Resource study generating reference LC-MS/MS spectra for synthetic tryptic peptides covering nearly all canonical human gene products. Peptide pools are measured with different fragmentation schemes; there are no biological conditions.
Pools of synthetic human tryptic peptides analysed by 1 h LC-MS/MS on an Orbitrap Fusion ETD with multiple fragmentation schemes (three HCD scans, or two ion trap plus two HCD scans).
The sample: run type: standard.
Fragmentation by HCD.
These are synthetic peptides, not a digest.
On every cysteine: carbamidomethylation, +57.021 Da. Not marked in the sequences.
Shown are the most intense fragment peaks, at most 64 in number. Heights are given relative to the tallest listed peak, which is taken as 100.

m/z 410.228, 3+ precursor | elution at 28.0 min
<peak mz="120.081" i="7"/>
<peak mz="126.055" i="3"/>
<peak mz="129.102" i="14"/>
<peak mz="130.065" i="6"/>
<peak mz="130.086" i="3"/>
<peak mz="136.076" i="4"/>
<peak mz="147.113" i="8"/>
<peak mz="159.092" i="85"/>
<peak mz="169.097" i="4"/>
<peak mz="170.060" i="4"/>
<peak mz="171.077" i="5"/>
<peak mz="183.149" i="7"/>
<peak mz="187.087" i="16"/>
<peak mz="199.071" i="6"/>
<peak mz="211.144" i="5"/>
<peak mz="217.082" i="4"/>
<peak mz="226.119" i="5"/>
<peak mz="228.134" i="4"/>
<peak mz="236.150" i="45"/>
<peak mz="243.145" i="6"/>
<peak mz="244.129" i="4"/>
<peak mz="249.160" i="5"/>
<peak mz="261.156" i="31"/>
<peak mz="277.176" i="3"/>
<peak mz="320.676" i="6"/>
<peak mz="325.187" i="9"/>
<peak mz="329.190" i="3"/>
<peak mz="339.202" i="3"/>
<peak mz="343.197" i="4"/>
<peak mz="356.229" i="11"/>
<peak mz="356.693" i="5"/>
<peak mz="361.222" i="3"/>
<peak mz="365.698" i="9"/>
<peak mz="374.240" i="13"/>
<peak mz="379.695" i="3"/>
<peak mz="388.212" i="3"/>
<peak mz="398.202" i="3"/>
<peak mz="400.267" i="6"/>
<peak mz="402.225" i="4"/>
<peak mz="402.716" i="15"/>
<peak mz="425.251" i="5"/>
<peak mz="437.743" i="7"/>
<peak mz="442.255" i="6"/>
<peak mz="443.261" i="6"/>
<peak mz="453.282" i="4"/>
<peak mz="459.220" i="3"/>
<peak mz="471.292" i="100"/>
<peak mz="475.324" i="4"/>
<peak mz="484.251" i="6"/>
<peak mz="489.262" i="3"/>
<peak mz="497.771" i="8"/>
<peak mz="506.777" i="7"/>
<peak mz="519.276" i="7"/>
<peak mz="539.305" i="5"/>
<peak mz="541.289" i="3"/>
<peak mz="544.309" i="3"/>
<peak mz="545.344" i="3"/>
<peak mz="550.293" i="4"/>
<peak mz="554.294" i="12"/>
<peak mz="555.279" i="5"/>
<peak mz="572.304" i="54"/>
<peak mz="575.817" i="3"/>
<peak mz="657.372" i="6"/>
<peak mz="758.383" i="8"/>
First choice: KNISEWPINK (prob. 0.99)
Modified residues: none | Molecular formula: C56H89N15O16 | Explained intensity: 73% | Backbone bonds with an ion: 8 of 9 | Precursor neutral mass: 1227.662 Da | Stretches of unproven order: K1-N2
Peak labels:
| m/z | ion |
|---|---|
| 147.113 | y1 |
| 261.156 | y2 |
| 374.240 | y3 |
| 471.292 | y4 |
| 236.150 | y4++ |
| 657.372 | y5 |
| 329.190 | y5++ |
| 243.145 | b2 |
| 356.229 | b3 |
| 443.261 | b4 |
| 572.304 | b5 |
| 758.383 | b6 |
| 379.695 | b6++ |
| 129.102 | y1-H2O |
| 130.086 | y1-NH3 |
| 244.129 | y2-NH3 |
| 453.282 | y4-H2O |
| 320.676 | y5-NH3++ |
| 226.119 | b2-NH3 |
| 339.202 | b3-NH3 |
| 425.251 | b4-H2O |
| 554.294 | b5-H2O |
| 555.279 | b5-NH3 |
| 544.309 | a5 |
| 183.149 | int PI-CO |
| 199.071 | int SE-H2O |
| 211.144 | int PI |
| 217.082 | int SE |
| 228.134 | int NI |
| 325.187 | int PIN |
| 159.092 | immonium W |